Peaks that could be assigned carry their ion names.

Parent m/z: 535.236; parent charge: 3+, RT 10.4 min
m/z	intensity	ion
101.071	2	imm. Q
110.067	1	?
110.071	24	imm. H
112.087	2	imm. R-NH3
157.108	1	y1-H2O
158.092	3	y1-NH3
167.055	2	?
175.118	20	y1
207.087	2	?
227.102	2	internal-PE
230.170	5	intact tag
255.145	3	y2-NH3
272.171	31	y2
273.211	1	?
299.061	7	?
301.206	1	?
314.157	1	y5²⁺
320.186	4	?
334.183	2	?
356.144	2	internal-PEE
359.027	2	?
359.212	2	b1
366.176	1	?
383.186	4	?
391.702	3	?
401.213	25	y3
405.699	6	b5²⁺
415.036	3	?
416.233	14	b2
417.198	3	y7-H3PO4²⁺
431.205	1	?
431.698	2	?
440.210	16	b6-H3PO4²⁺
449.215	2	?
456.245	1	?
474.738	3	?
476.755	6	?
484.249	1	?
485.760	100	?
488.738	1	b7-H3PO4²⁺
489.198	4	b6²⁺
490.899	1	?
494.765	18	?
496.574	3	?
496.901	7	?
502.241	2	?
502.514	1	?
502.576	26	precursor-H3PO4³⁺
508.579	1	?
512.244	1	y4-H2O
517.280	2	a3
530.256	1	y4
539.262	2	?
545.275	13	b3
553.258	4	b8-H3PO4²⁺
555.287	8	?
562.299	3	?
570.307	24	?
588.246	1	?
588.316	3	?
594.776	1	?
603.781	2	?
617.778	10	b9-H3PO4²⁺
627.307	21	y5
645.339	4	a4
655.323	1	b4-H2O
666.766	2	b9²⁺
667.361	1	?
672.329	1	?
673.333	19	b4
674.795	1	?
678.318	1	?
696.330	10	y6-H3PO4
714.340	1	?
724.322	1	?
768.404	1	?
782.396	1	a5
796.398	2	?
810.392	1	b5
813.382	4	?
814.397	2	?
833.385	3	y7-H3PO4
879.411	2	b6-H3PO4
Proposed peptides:
1. [TMT6plex]-EGEQHS[Phospho]PEEPR, 0.99
Elemental formula: C60[13C]4H100N18[15N]O27P
Intensity explained: 54%
Bonds covered: 10 of 10
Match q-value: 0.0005
Species: Danio rerio
Precursor neutral mass: 1602.686 Da
Residues the ladder does not order: none

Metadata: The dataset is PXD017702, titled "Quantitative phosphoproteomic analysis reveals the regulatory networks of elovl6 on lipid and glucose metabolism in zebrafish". The analysed material came from Danio rerio. Experimental condition: material: liver; extract: IMAC phosphopeptide enrichment; tmt mix: wild type and elovl6 knockout livers. Protein digestion was performed with trypsin. Instrument: Q Exactive Plus, HCD.